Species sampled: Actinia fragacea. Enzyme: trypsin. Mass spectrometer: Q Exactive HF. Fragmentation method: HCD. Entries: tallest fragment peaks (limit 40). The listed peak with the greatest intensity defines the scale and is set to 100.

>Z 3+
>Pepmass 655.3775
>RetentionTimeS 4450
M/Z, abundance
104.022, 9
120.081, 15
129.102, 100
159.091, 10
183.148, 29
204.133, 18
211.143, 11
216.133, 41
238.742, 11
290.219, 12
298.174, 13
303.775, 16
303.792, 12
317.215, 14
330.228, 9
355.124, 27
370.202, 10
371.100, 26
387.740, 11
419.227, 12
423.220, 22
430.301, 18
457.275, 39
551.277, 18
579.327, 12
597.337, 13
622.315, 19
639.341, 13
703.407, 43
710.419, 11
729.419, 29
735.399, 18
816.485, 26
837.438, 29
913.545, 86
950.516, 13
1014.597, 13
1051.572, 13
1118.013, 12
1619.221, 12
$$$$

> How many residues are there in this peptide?
The peptide has 18 residues.

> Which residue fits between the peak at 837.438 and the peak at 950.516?
Observed 113.078, residue mass 113.084, matched to leucine or isoleucine (L/I).

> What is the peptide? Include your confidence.
SKPPIDQALTPISWLIGK (prob. 99%)

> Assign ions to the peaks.
129.102: y1-18, 913.545: y8, 703.407: y6, 216.133: b2, 457.275: y8^2, 837.438: b8, 183.148: internal PI-28, 816.485: y7, 423.220: internal PPID, 622.315: internal PPIDQA, 204.133: y2, 551.277: internal PPIDQ, 430.301: y4, 317.215: y3, 597.337: internal PISWL, 1014.597: y9, 298.174: internal PIS, 950.516: b9, 1051.572: b10, 419.227: b8^2, 710.419: internal PISWLI, 211.143: internal PI, 159.091: imm(W)